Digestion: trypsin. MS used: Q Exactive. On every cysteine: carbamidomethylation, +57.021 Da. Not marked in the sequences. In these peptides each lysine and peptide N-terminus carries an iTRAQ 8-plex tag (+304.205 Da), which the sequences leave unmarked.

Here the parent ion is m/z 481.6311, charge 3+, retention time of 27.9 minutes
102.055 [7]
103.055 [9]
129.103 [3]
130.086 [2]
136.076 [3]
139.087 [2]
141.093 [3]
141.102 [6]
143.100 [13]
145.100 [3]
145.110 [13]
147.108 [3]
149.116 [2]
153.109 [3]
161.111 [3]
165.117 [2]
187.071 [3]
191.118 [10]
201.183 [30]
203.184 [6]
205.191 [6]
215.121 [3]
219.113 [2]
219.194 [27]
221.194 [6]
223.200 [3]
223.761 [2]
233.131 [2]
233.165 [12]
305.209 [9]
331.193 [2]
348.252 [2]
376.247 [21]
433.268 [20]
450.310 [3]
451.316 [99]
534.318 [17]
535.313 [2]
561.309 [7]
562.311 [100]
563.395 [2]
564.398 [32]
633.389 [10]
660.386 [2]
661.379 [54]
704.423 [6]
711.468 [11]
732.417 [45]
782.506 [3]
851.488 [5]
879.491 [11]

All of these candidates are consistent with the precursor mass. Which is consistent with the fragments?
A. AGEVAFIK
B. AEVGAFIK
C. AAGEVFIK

(A)

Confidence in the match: secure, 99%
Ion assignments: 102.055: imm(E), 187.071: int. GE, 191.118: int. AF-CO, 219.113: int. AF, 305.209: whole tag, 348.252: a1, 376.247: b1, 433.268: b2, 451.316: y1, 534.318: y7²⁺, 562.311: b3, 564.398: y2, 633.389: a4, 661.379: b4, 704.423: a5, 711.468: y3, 732.417: b5, 782.506: y4, 851.488: a6, 879.491: b6